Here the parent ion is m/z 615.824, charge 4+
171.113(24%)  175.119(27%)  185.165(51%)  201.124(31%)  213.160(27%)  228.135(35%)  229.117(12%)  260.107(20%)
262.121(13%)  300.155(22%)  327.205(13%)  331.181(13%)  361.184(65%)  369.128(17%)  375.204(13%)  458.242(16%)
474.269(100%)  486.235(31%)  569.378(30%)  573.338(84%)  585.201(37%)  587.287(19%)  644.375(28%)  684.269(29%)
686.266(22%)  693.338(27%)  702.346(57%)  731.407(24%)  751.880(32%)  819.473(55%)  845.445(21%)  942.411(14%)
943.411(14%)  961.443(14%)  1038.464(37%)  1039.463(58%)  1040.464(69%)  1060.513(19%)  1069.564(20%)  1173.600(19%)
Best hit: VLETHEDHVITEVLNSAVIGER
Confidence: 99%
Calculated monoisotopic mass: 2459.2656 Da
Bonds covered: 13 of 21
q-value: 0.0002
Source protein: Pyruvate kinase (PF3D7_0626800, C6KTA4)
Protein's organism: Plasmodium falciparum
Neutral mass: 2459.267 Da
Stretches of unproven order: V1-L2, E3-H8, T11-E12, G20-E21
Marked peaks: 171.11 is internal AV; 175.12 is y1; 185.17 is a2; 201.12 is internal EV-CO; 213.16 is b2; 228.14 is internal LN; 229.12 is internal EV; 300.16 is internal IGE; 327.21 is internal VLN; 361.18 is y3; 474.27 is y4; 573.34 is y5; 644.38 is y6; 693.34 is b12-H2O^2; 702.35 is b12^2; 731.41 is y7; 751.88 is b13^2; 845.45 is y8; 961.44 is b8; 1060.51 is b9; 1173.60 is b10

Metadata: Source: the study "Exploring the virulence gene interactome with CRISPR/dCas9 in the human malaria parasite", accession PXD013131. The specimen is from Plasmodium falciparum 3D7. Conditions of this sample: strain: 3D7. Digestion: trypsin. Note that the data were acquired on Q Exactive HF-X with HCD fragmentation.